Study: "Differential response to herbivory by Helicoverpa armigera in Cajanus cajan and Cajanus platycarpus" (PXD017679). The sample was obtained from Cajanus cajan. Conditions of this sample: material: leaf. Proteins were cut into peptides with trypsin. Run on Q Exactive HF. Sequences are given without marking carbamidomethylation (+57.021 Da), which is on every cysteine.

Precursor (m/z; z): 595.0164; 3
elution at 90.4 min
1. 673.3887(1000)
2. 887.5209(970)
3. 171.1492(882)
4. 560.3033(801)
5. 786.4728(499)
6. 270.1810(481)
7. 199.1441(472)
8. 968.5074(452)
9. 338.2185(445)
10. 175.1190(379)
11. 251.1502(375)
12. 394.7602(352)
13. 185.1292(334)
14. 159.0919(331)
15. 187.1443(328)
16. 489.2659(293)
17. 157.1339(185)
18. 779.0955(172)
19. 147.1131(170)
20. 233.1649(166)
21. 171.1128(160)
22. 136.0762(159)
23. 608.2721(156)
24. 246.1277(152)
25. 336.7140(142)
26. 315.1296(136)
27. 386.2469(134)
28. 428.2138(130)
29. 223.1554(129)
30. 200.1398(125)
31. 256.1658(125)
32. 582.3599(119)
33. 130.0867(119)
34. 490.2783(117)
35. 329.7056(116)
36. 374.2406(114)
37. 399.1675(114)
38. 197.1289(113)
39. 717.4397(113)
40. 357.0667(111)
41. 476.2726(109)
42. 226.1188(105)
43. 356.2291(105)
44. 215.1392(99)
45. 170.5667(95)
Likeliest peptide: VVALAAGSNITLLADQVK
Confidence: almost certain, 99%
Mods: none | Monoisotopic mass: 1782.0251 Da | Intensity explained: 63% | Bond coverage: 10 of 17 | Protein: 1-deoxy-D-xylulose-5-phosphate reductoisomerase (KK1_027159, A0A151S841) | Protein positions: 104-121 | Organism: Cajanus cajan | Neutral mass: 1782.027 Da
Annotated peaks:
1. 673.3887(1000) = y6
2. 887.5209(970) = y8
3. 171.1492(882) = a2
4. 560.3033(801) = y5
5. 786.4728(499) = y7
6. 270.1810(481) = b3
7. 199.1441(472) = b2
8. 968.5074(452) = unknown
9. 338.2185(445) = unknown
10. 175.1190(379) = unknown
11. 251.1502(375) = unknown
12. 394.7602(352) = unknown
13. 185.1292(334) = internal-AL
14. 159.0919(331) = unknown
15. 187.1443(328) = internal-IT-CO
16. 489.2659(293) = y4
17. 157.1339(185) = internal-AL-CO
18. 779.0955(172) = unknown
19. 147.1131(170) = y1
20. 233.1649(166) = unknown
21. 171.1128(160) = internal-VA
22. 136.0762(159) = unknown
23. 608.2721(156) = unknown
24. 246.1277(152) = unknown
25. 336.7140(142) = unknown
26. 315.1296(136) = internal-ADQ
27. 386.2469(134) = unknown
28. 428.2138(130) = internal-LADQ
29. 223.1554(129) = unknown
30. 200.1398(125) = unknown
31. 256.1658(125) = internal-ALA
32. 582.3599(119) = b7
33. 130.0867(119) = y1-NH3
34. 490.2783(117) = unknown
35. 329.7056(116) = unknown
36. 374.2406(114) = y3
37. 399.1675(114) = unknown
38. 197.1289(113) = internal-IT-H2O
39. 717.4397(113) = unknown
40. 357.0667(111) = unknown
41. 476.2726(109) = unknown
42. 226.1188(105) = unknown
43. 356.2291(105) = y3-H2O
44. 215.1392(99) = internal-IT
45. 170.5667(95) = unknown